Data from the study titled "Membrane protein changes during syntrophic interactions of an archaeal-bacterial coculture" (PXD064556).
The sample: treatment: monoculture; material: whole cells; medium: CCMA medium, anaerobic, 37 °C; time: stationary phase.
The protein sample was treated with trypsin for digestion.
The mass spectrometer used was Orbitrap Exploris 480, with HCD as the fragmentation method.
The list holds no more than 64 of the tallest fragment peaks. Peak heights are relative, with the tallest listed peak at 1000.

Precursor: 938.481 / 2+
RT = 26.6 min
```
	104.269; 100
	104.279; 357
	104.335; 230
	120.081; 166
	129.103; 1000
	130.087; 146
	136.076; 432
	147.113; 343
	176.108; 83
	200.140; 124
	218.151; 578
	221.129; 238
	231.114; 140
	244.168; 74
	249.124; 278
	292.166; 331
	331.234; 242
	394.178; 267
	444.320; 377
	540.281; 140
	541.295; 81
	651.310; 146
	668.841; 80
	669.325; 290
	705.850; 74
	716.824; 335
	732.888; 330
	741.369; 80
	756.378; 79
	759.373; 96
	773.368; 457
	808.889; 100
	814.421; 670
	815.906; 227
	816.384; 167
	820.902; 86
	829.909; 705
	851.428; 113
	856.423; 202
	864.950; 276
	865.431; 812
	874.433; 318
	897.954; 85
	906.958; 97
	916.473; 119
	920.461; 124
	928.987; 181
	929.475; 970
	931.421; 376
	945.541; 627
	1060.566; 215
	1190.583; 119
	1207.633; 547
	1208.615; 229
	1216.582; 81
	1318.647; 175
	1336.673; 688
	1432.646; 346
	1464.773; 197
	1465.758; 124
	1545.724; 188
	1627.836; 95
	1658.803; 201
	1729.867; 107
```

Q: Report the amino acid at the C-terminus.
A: Lysine (K).

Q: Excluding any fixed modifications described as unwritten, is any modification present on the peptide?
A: No reportable modification.

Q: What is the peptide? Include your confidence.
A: FTYKEFDERTDLLAK
How sure: secure
Not ruled out: none close

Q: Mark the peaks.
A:
147.113,y1
218.151,y2
331.234,y3
444.320,y4
945.541,y8
1060.566,y9
1207.633,y10
1336.673,y11
668.841,y11++
1464.773,y12
732.888,y12++
1627.836,y13
814.421,y13++
864.950,y14++
249.124,b2
540.281,b4
669.325,b5
931.421,b7
1432.646,b11
716.824,b11++
1545.724,b12
773.368,b12++
1658.803,b13
829.909,b13++
865.431,b14++
129.103,y1-H2O
130.087,y1-NH3
200.140,y2-H2O
231.114,b2-H2O
394.178,b3-H2O
651.310,b5-H2O
820.902,b13-H2O++
856.423,b14-H2O++
221.129,a2
929.475,precursor-H2O++
292.166,internal-YK
120.081,imm F
136.076,imm Y

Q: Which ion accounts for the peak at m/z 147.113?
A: m/z 147.113 is identified as y1, representing the last residue (K), charge 1+.

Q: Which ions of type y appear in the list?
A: y1, y2, y3, y4, y8, y9, y10, y11, y12, y13 and y14.